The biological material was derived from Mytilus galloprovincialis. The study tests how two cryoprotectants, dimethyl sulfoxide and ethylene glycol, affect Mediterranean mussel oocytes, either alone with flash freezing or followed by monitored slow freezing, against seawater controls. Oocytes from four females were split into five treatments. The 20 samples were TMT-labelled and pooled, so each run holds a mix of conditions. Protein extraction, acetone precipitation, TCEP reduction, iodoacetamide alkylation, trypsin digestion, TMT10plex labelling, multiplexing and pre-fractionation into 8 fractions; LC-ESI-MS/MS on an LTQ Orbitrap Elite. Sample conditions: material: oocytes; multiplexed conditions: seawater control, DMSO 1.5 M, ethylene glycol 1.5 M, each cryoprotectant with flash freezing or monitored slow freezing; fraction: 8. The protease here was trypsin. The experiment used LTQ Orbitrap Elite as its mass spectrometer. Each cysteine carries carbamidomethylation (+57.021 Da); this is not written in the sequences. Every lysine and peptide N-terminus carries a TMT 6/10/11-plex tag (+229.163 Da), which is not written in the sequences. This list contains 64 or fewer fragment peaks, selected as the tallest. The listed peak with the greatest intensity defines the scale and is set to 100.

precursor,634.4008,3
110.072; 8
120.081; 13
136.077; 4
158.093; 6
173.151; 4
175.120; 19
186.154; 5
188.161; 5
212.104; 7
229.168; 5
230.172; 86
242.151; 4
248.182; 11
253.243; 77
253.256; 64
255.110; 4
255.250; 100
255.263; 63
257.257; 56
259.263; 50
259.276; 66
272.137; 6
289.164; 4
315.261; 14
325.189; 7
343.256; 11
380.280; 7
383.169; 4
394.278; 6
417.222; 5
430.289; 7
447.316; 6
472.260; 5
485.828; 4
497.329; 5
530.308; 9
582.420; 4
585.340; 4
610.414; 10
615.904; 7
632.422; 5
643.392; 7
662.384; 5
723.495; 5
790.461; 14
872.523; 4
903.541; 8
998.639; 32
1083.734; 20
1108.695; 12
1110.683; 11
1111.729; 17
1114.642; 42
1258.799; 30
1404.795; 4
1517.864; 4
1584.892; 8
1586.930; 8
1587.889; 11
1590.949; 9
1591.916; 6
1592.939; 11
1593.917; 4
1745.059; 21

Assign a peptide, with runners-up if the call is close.
LSKPNIFILQNR 99%

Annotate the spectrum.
[(230.172, "whole tag"), (1114.642, "y9+"), (998.639, "b5+"), (1258.799, "b7+"), (1083.734, "a6+"), (175.120, "y1+"), (1111.729, "b6+"), (790.461, "y6+"), (315.261, "a1+"), (120.081, "immonium F"), (343.256, "b1+"), (530.308, "y4+"), (903.541, "y7+"), (643.392, "y5+"), (325.189, "internal PNI"), (430.289, "b2+"), (394.278, "b3++"), (272.137, "y2-NH3+"), (158.093, "y1-NH3+"), (472.260, "internal PNIF"), (417.222, "y3+"), (289.164, "y2+"), (585.340, "internal PNIFI")]

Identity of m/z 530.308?
The peak at m/z 530.308 is y4+: the last 4 residues (LQNR), charge 1+.

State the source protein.
Mitofusin (MGAL_10B085406, A0A8B6BT53), residues 244 to 255.

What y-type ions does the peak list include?
y1, y2, y3, y4, y5, y6, y7 and y9.

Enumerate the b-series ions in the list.
b1, b2, b3, b5, b6 and b7.